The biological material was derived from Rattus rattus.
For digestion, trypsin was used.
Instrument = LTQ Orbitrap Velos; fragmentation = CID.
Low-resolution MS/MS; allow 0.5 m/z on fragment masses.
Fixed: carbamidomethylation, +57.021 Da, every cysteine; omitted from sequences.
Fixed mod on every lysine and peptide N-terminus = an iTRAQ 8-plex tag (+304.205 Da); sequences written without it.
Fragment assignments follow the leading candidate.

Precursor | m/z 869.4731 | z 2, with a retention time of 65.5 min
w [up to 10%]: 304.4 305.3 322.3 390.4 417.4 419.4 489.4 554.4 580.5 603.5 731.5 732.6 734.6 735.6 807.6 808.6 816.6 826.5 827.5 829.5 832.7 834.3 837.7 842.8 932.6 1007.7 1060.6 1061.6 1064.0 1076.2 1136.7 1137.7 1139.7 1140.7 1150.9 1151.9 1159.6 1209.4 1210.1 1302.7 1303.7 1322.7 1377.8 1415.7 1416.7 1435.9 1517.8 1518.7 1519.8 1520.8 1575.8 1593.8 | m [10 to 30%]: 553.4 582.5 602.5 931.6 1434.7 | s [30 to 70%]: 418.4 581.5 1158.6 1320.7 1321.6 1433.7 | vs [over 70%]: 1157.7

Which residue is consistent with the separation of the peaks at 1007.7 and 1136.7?
Here the gap is 129.0, a match for glutamate (E) with its residue mass of 129.0.

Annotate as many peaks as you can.
489.4 (y5); 602.5 (y6 +I); 731.5 (y7 +E); 931.6 (y9 +AE); 1060.6 (y10 +E); 1157.7 (y11 +P); 1320.7 (y12 +Y); 418.4 (b1 +L); 581.5 (b2 +Y); 807.6 (b4 +PE); 1007.7 (b6 +AE); 1136.7 (b7 +E); 1377.8 (b10 +IGA); 1139.7 (y11-H2O); 1302.7 (y12-H2O); 390.4 (a1); 553.4 (a2); 419.4 (b1 isotope); 582.5 (b2 isotope); 603.5 (y6 isotope); 732.6 (y7 isotope); 808.6 (b4 isotope); 932.6 (y9 isotope); 1061.6 (y10 isotope); 1137.7 (b7 isotope); 1158.6 (y11 isotope); 1321.6 (y12 isotope)

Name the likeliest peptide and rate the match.
LYPEAEEIGASVR (90%)

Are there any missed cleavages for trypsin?
No, none.

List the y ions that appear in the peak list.
y5, y6, y7, y9, y10, y11 and y12.